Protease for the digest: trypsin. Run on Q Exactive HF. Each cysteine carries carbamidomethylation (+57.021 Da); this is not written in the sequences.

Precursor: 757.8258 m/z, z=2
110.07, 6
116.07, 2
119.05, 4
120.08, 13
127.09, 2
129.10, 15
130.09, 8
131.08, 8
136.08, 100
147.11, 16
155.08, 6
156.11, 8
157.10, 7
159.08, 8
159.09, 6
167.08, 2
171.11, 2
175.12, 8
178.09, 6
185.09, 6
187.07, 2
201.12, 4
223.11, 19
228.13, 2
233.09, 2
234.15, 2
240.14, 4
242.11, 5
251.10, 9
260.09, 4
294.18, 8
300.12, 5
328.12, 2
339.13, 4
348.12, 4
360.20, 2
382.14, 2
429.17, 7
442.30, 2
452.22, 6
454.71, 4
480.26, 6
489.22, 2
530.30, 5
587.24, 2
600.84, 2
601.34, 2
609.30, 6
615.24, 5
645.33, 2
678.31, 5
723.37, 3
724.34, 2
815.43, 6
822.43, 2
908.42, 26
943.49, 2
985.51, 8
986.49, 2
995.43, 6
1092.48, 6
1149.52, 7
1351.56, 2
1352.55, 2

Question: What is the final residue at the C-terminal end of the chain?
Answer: Lysine (K)

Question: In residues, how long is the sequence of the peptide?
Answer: It has 13 residues.

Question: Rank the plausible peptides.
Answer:
* YSDGPSPSDEWFK - almost certain, 99%

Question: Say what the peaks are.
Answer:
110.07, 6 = ?
116.07, 2 = ?
119.05, 4 = ?
120.08, 13 = F immonium
127.09, 2 = internal GP-CO
129.10, 15 = y1-H2O
130.09, 8 = y1-NH3
131.08, 8 = ?
136.08, 100 = Y immonium
147.11, 16 = y1
155.08, 6 = internal GP
156.11, 8 = ?
157.10, 7 = internal PS-CO
159.08, 8 = ?
159.09, 6 = W immonium
167.08, 2 = internal PS-H2O
171.11, 2 = ?
175.12, 8 = ?
178.09, 6 = ?
185.09, 6 = internal PS
187.07, 2 = ?
201.12, 4 = ?
223.11, 19 = a2
228.13, 2 = ?
233.09, 2 = b2-H2O
234.15, 2 = ?
240.14, 4 = ?
242.11, 5 = internal GPS
251.10, 9 = b2
260.09, 4 = internal SDG
294.18, 8 = y2
300.12, 5 = internal PSD
328.12, 2 = ?
339.13, 4 = ?
348.12, 4 = b3-H2O
360.20, 2 = ?
382.14, 2 = ?
429.17, 7 = ?
442.30, 2 = ?
452.22, 6 = ?
454.71, 4 = y7²⁺
480.26, 6 = y3
489.22, 2 = y8-H2O²⁺
530.30, 5 = ?
587.24, 2 = ?
600.84, 2 = ?
601.34, 2 = ?
609.30, 6 = y4
615.24, 5 = internal PSDEW
645.33, 2 = ?
678.31, 5 = ?
723.37, 3 = ?
724.34, 2 = y5
815.43, 6 = ?
822.43, 2 = ?
908.42, 26 = y7
943.49, 2 = ?
985.51, 8 = ?
986.49, 2 = ?
995.43, 6 = y8
1092.48, 6 = y9
1149.52, 7 = y10
1351.56, 2 = y12
1352.55, 2 = ?